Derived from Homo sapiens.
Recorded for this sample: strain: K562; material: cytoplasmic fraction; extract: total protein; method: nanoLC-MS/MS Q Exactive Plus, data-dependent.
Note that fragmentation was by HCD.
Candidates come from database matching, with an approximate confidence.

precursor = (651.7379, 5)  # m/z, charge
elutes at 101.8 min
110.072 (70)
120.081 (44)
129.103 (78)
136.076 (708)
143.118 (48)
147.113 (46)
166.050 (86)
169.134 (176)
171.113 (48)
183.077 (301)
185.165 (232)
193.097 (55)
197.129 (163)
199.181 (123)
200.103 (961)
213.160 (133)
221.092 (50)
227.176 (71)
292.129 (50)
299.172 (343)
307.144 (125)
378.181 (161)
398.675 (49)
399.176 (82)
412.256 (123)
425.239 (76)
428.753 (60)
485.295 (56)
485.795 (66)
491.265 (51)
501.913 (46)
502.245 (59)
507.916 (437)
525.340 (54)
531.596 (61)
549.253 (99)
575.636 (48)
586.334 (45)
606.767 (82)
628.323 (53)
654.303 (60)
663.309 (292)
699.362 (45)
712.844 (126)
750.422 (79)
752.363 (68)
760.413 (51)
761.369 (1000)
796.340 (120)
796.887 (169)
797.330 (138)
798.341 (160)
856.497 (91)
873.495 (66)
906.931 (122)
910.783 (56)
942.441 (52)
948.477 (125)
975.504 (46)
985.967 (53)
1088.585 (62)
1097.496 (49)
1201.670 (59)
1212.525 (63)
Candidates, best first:
#1 AQVIILNHPGQISAGYAPVLDC[+57.0215]HTAHIAC[+57.0215]K (prob. 99%)
PTMs: carbamidomethylation on C22 and carbamidomethylation on C29 | Molecular formula: C143H228N42O41S2 | Theoretical neutral mass: 3253.6489 Da | Precursor mass error: +1.3 ppm | Share of listed intensity explained: 83% | From protein: Elongation factor 1-alpha 1 (EEF1A1, P68104) | Protein positions: 342-371 | Protein's organism: Homo sapiens | Order taken from the database: A1-Q2, L6-Q11, C22-T24
What each peak is:
110.072 (70) = immonium H
120.081 (44) = unknown
129.103 (78) = y1-H2O
136.076 (708) = immonium Y
143.118 (48) = unknown
147.113 (46) = y1
166.050 (86) = unknown
169.134 (176) = internal-PV-CO
171.113 (48) = unknown
183.077 (301) = b2-NH3
185.165 (232) = internal-VI-CO
193.097 (55) = internal-GY-CO
197.129 (163) = internal-PV
199.181 (123) = internal-II-CO
200.103 (961) = b2
213.160 (133) = internal-VI
221.092 (50) = internal-GY
227.176 (71) = internal-II
292.129 (50) = internal-AGY
299.172 (343) = b3
307.144 (125) = y2
378.181 (161) = y3
398.675 (49) = unknown
399.176 (82) = unknown
412.256 (123) = b4
425.239 (76) = internal-PVLD
428.753 (60) = unknown
485.295 (56) = unknown
485.795 (66) = unknown
491.265 (51) = y4
501.913 (46) = unknown
502.245 (59) = unknown
507.916 (437) = y13+++
525.340 (54) = b5
531.596 (61) = y14+++
549.253 (99) = y9++
575.636 (48) = unknown
586.334 (45) = b11++
606.767 (82) = y10++
628.323 (53) = y5
654.303 (60) = y11-H2O++
663.309 (292) = y11++
699.362 (45) = y6
712.844 (126) = y12++
750.422 (79) = b15++
752.363 (68) = y13-H2O++
760.413 (51) = unknown
761.369 (1000) = y13++
796.340 (120) = unknown
796.887 (169) = y14++
797.330 (138) = unknown
798.341 (160) = unknown
856.497 (91) = unknown
873.495 (66) = unknown
906.931 (122) = y16++
910.783 (56) = y25+++
942.441 (52) = y17++
948.477 (125) = y26+++
975.504 (46) = unknown
985.967 (53) = y18++
1088.585 (62) = unknown
1097.496 (49) = y9
1201.670 (59) = unknown
1212.525 (63) = y10